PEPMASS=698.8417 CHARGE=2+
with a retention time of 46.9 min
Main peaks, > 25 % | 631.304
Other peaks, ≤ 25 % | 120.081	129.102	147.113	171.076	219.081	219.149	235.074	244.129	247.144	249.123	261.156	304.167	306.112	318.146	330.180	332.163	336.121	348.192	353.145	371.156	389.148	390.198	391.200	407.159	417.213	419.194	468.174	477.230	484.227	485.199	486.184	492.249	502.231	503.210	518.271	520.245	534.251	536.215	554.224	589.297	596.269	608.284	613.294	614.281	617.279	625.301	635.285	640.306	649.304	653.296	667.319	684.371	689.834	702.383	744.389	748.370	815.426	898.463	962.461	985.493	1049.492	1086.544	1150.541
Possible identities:
- VFTSM[Oxidation]AIPGSENK (99%)
Mods: oxidation on M5 | Chemical formula: C60H97N15O21S | Calculated mass: 1395.6704 Da | Precursor error: -1.1 ppm | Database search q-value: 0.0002 | Observed mass: 1395.669 Da
Ions assigned: imm. F (120.081); y1-H2O (129.102); y1 (147.113); internal M[Oxidation]A (219.081); a2 (219.149); internal SM[Oxidation] (235.074); y2-NH3 (244.129); b2 (247.144); internal FT (249.123); y2 (261.156); internal SM[Oxidation]A (306.112); b3-H2O (330.180); internal M[Oxidation]AI (332.163); internal TSM[Oxidation] (336.121); b3 (348.192); internal PGSE (371.156); y3 (390.198); internal TSM[Oxidation]A (407.159); b4-H2O (417.213); internal SM[Oxidation]AI (419.194); y4 (477.230); internal PGSEN (485.199); y5 (534.251); b6-CH4SO (589.297); y6-H2O (613.294); y6-NH3 (614.281); a6 (625.301); y6 (631.304); b6-H2O (635.285); y12-H2O²⁺ (640.306); y12²⁺ (649.304); b6 (653.296); parent-H2O²⁺ (689.834); b7-CH4SO (702.383); y7 (744.389); b7-H2O (748.370); y8 (815.426); y9-CH4SO (898.463); y9 (962.461); y10-CH4SO (985.493); y10 (1049.492); y11-CH4SO (1086.544); y11 (1150.541)

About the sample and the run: The sample was obtained from Segatella baroniae B14. Sample conditions: strain: B14; material: cells; medium: M2-B. Cleavage enzyme: trypsin. The spectra come from Q Exactive HF, and fragmentation was by HCD.